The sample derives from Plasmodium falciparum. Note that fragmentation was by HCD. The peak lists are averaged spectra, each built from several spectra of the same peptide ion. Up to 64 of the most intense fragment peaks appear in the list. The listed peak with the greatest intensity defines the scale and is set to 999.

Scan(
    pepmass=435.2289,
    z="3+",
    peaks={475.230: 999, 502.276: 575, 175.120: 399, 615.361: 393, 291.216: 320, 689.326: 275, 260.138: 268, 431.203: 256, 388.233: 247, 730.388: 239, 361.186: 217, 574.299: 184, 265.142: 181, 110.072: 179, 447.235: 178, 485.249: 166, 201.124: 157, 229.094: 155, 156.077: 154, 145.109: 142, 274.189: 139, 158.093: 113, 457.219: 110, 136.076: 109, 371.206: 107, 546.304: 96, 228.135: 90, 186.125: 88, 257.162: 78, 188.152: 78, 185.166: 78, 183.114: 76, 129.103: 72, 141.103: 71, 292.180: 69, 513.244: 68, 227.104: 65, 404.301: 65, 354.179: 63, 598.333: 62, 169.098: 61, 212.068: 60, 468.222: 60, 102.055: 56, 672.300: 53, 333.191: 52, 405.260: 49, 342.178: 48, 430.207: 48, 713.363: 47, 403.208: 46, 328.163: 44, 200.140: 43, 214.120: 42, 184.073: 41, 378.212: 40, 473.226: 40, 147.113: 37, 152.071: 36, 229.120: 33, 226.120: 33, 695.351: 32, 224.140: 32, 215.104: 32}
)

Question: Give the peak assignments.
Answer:
* 175.12 = y1
* 274.19 = y2
* 388.23 = y3
* 502.28 = y4
* 615.36 = y5
* 730.39 = y6
* 260.14 = b1
* 361.19 = b2
* 475.23 = b3
* 574.30 = b4
* 689.33 = b5
* 158.09 = y1-NH3
* 257.16 = y2-NH3
* 371.21 = y3-NH3
* 485.25 = y4-NH3
* 598.33 = y5-NH3
* 713.36 = y6-NH3
* 457.22 = b3-H2O
* 672.30 = b5-NH3
* 333.19 = a2
* 447.24 = a3
* 546.30 = a4
* 186.13 = NV-CO internal
* 200.14 = LN-CO internal
* 201.12 = DL-CO internal
* 214.12 = NV internal
* 215.10 = VD internal
* 228.14 = LN internal
* 229.09 = NN internal
* 229.12 = DL internal
* 328.16 = NNV internal
* 342.18 = LNN internal
* 145.11 = cleaved tag

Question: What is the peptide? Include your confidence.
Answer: [iTRAQ4plex]-DTNVDLNNVR - 99%